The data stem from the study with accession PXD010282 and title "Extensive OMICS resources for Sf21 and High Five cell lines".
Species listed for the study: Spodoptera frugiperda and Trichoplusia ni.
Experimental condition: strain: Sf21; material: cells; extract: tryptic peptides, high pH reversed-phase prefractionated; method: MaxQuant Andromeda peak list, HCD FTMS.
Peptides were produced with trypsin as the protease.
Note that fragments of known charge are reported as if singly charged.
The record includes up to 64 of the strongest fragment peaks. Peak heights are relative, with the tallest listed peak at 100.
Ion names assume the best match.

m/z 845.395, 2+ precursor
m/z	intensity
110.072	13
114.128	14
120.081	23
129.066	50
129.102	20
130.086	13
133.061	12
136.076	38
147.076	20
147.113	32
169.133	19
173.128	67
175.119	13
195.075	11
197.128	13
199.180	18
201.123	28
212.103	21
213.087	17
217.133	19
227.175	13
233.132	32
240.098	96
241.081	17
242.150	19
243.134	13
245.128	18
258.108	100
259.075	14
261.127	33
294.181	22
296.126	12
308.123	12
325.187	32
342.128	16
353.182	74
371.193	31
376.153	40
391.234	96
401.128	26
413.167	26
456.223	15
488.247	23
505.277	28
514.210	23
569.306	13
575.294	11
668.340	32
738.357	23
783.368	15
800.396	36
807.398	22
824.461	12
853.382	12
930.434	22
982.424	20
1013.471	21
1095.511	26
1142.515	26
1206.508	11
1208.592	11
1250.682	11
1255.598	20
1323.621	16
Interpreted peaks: 120.081 imm(F) | 129.102 y1-H2O | 130.086 y1-NH3 | 136.076 imm(Y) | 147.113 y1 | 199.180 internal-LL-CO | 212.103 internal-NP | 217.133 internal-PF-CO | 227.175 internal-LL | 240.098 b2-H2O | 241.081 b2-NH3 | 242.150 internal-QL | 243.134 internal-LE | 245.128 internal-PF | 258.108 b2 | 294.181 y2 | 353.182 b3-H2O | 371.193 b3 | 391.234 y3 | 488.247 y4-NH3 | 505.277 y4 | 668.340 y5 | 783.368 y6 | 930.434 y7 | 1013.471 y8-CH4SO | 1142.515 y9-CH4SO | 1206.508 y9 | 1255.598 y10-CH4SO
Likeliest peptide: EQLLEM[Oxidation]FDYNPFK
Estimated confidence: 0.99
Elemental formula: C78H112N16O24S; Theoretical neutral mass: 1688.7756 Da; Intensity explained: 53%; Neutral mass: 1688.775 Da; Order not fixed by the main ion series: E1-Q2, E5-M6